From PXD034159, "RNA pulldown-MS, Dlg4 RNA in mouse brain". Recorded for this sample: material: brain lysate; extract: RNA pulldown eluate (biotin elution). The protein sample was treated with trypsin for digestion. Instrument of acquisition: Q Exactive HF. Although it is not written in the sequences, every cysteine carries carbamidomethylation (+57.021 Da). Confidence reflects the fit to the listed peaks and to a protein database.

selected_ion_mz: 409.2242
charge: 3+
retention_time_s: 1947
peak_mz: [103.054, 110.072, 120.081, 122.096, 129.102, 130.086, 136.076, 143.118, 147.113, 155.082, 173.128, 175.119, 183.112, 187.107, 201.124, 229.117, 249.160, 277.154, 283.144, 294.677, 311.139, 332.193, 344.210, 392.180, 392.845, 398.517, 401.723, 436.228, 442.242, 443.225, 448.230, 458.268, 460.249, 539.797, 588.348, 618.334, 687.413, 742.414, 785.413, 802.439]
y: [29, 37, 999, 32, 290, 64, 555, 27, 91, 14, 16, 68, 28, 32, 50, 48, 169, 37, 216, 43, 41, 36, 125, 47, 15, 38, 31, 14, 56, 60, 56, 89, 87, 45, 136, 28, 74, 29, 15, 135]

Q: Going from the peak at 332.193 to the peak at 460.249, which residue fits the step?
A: Taking the difference yields 128.056, in agreement with glutamine (Q), residue mass 128.059.

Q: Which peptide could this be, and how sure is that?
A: FYLDVKQNAK (almost certain, 99%)

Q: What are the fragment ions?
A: 147.113 is y1; 332.193 is y3; 460.249 is y4; 588.348 is y5; 294.677 is y5++; 687.413 is y6; 344.210 is y6++; 802.439 is y7; 401.723 is y7++; 458.268 is y8++; 539.797 is y9++; 311.139 is b2; 129.102 is y1-H2O; 130.086 is y1-NH3; 201.124 is y2-NH3; 442.242 is y4-H2O; 443.225 is y4-NH3; 785.413 is y7-NH3; 283.144 is a2; 229.117 is int. LD; 249.160 is int. YL-CO; 277.154 is int. YL; 392.180 is int. YLD; 120.081 is imm. F; 136.076 is imm. Y

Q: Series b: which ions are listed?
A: b2.

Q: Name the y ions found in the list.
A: y1, y3, y4, y5, y6, y7, y8 and y9.

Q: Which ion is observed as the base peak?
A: m/z 120.081 corresponds to imm. F, i.e. the immonium ion of phenylalanine.

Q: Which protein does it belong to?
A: Transcriptional regulator protein Pur-beta (Purb, O35295), residues 58 to 67 (shared; other genes: 1).